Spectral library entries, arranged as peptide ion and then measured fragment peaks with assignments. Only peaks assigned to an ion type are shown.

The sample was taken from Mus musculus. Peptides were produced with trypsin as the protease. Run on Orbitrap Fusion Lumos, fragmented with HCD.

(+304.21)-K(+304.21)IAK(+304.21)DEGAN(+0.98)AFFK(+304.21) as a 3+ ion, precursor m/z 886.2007
305.215 [533] tag ion,
451.320 [640] y1,
598.389 [323] y2,
709.515 [164] a1,
737.517 [233] b1,
745.463 [358] y3,
816.495 [999] y4,
863.539 [324] b8(2+),
921.052 [601] b9(2+),
931.520 [207] y5,
956.566 [231] b10(2+),
1059.587 [224] y7
Assignment confidence: 99%

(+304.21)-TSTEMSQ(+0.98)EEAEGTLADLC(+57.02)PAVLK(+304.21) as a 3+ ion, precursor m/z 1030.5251
102.055 [83] imm. E,
201.087 [154] int EA,
241.082 [103] int Q(+0.98)E-18,
259.093 [198] int Q(+0.98)E,
300.155 [166] int LAD,
305.215 [137] tag ion,
451.321 [741] y1,
564.403 [741] y2,
663.471 [231] y3,
723.386 [574] b4,
831.562 [999] y5,
854.431 [516] b5,
941.459 [287] b6,
991.600 [210] y6,
1070.501 [427] b7,
1199.542 [315] b8,
1328.587 [314] b9,
1399.629 [135] b10,
1528.672 [140] b11
Assignment confidence: 99%

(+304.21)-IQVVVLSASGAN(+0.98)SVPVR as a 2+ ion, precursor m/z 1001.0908
175.119 [358] y1,
305.214 [556] tag ion,
354.215 [230] y3-17,
371.240 [218] y3,
390.305 [514] a1,
418.300 [823] b1,
546.357 [583] b2,
557.340 [999] y5,
617.434 [160] a3,
645.426 [503] b3,
744.499 [401] b4,
843.565 [362] b5,
887.463 [148] y9,
956.649 [258] b6,
958.492 [210] y10,
1045.528 [414] y11,
1158.609 [422] y12,
1257.676 [529] y13,
1356.750 [364] y14,
1583.869 [550] y16
Assignment confidence: 98%

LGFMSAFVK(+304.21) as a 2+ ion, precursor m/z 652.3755
104.053 [93] imm. M,
120.081 [830] imm. F,
171.113 [69] b2,
177.103 [49] int GF-28,
201.070 [29] int MS-18,
205.097 [47] int GF,
219.080 [50] int MS,
219.113 [27] int AF,
251.122 [74] int FM-28,
272.107 [89] int MSA-18,
279.117 [40] int FM,
288.135 [24] int SAF-18,
290.117 [62] int MSA,
305.215 [117] tag ion,
306.145 [60] int SAF,
318.182 [372] b3,
336.138 [29] int GFM,
348.138 [27] int FMS-18,
366.150 [34] int FMS,
405.214 [23] int SAFV,
451.321 [999] y1,
550.390 [719] y2,
589.280 [26] b6-18,
607.292 [22] b6,
697.459 [669] y3,
768.496 [340] y4,
837.520 [39] y5-18,
855.528 [464] y5,
986.568 [85] y6
Assignment confidence: 99%